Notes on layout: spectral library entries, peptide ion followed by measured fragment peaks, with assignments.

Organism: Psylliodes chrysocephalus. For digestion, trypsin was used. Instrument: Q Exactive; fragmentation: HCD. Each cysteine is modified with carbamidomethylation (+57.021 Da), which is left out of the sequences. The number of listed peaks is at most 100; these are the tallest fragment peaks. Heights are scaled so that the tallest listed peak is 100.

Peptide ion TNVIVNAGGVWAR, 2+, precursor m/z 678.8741
101.071 : 2.1 internal AG-CO
102.055 : 1.7
103.273 : 2.2
103.281 : 1.5
110.071 : 3.0
113.035 : 1.9
115.837 : 1.1
120.081 : 3.4
129.066 : 3.0 internal AG
129.102 : 4.9
136.076 : 11.5
147.113 : 3.1
155.118 : 2.2
159.091 : 2.9 immonium W
169.133 : 4.0
171.077 : 1.8
172.071 : 3.7
175.119 : 9.9 y1+
181.061 : 1.6
185.165 : 8.1 internal VI-CO
186.124 : 3.7 internal NV-CO
188.103 : 2.7 a2+
193.097 : 1.9
197.128 : 2.1
198.087 : 2.8 b2-H2O+
199.072 : 2.7 b2-NH3+
199.181 : 4.5
201.123 : 3.2
209.104 : 1.6
213.160 : 7.8 internal VI
214.118 : 5.5 internal NV
215.139 : 1.7
216.098 : 100.0 b2+
217.136 : 4.0
219.116 : 4.4
227.175 : 4.4
228.134 : 1.8
229.120 : 1.9
230.114 : 1.7
244.092 : 1.6
246.156 : 3.2 y2+
270.144 : 4.2
283.143 : 2.5
287.170 : 4.4 a3+
297.154 : 3.4 b3-H2O+
298.139 : 2.2 b3-NH3+
312.156 : 1.4
315.166 : 80.6 b3+
327.205 : 3.7 internal NVI
383.228 : 7.8
400.255 : 4.6 a4+
410.239 : 1.6 b4-H2O+
411.226 : 2.7 b4-NH3+
414.234 : 3.2
415.210 : 2.2 y3-NH3+
428.250 : 16.4 b4+
432.234 : 5.9 y3+
527.317 : 3.2 b5+
588.325 : 4.4 y5+
596.323 : 1.7
624.334 : 1.8 b6-NH3+
641.785 : 2.9
645.346 : 23.9 y6+
712.396 : 1.8 b7+
716.384 : 14.9 y7+
785.404 : 3.1
786.402 : 3.5
787.395 : 1.9
813.398 : 2.4 y8-NH3+
830.427 : 50.7 y8+
841.386 : 1.7
912.469 : 2.8 y9-NH3+
929.495 : 65.4 y9+
940.472 : 2.6
941.461 : 1.7
1006.458 : 2.4
1025.551 : 1.7 y10-NH3+
1042.579 : 37.5 y10+
1045.504 : 1.7
1109.537 : 1.6
1141.644 : 10.0 y11+
1282.558 : 3.5
Reliability: very high, 99%